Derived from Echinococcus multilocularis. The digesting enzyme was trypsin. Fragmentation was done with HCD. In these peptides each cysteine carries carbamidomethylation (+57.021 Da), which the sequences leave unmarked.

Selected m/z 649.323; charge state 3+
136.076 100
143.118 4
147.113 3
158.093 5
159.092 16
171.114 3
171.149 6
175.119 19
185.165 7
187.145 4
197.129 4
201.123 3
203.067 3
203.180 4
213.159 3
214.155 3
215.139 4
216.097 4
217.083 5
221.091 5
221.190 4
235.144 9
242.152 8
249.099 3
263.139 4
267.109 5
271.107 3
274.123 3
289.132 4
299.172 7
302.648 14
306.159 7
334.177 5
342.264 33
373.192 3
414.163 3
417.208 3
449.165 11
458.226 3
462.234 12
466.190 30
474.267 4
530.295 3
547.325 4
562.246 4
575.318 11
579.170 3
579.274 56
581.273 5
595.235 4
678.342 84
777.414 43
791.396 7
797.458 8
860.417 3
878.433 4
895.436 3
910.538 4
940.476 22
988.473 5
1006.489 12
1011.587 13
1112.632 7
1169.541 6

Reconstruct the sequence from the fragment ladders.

The precursor at m/z 649.323 with charge 3+ has a neutral mass of 1944.947 Da.

y ladder as read from the C-terminus, with water plus a proton (19.018) as the base:
y1 175.119: +156.101 = R
y2 306.159: +131.040 = M
y3 466.190: +160.031 = C(+57.02)
y4 579.274: +113.084 = L/I
y5 678.342: +99.068 = V
y6 777.414: +99.072 = V
y7 940.476: +163.062 = Y
The gap from the last y ion to the whole peptide (MH+) is 1005.48, which corresponds to unidentified residues

With a proton (1.007) as the starting point, the b ladder from the N-terminus reads:
b2 221.091: +220.084 = a gap that fits G + Y (order open)
b3 334.177: +113.086 = L/I
b4 462.234: +128.057 = Q
b5 575.318: +113.084 = L/I
b7 791.396: +216.078 = a gap that fits D + T, or E + S (order open)
b8 878.433: +87.037 = S
b9 1006.489: +128.056 = Q
b10 1169.541: +163.052 = Y

Putting the steps together: (220.084 Da)LQL(216.078 Da)SQYVVLCMR. This is not a full sequence. I and L are not distinguished.

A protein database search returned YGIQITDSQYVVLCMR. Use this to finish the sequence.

YG weighs 220.085, for the gap of 220.084.
TD weighs 216.075, for the gap of 216.078.
Calculated mass 1944.944 Da; observed 1944.947 Da.

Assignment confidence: very high, 99%
Interpreted peaks: 136.076 imm Y, 678.342 y(5), 579.274 y(4), 777.414 y(6), 466.190 y(3), 940.476 y(7), 175.119 y(1), 462.234 b(4), 1006.489 b(9), 449.165 y(3)-17, 575.318 b(5), 235.144 internal YV-28, 242.152 internal IQ, 791.396 b(7), 185.165 internal VL-28, 299.172 internal GIQ, 306.159 y(2), 1169.541 b(10), 221.091 b(2), 988.473 b(9)-18, 217.083 internal TD, 158.093 y(1)-17, 334.177 b(3), 547.325 a(5), 263.139 internal YV, 215.139 internal IT, 289.132 y(2)-17, 878.433 b(8), 216.097 internal SQ, 143.118 internal GI-28, 197.129 internal IT-18, 187.145 internal IT-28, 562.246 y(4)-17, 203.067 internal DS, 458.226 internal QITD, 214.155 internal IQ-28, 213.159 internal VL, 373.192 internal VLC, 860.417 b(8)-18, 171.114 internal GI, 274.123 internal LC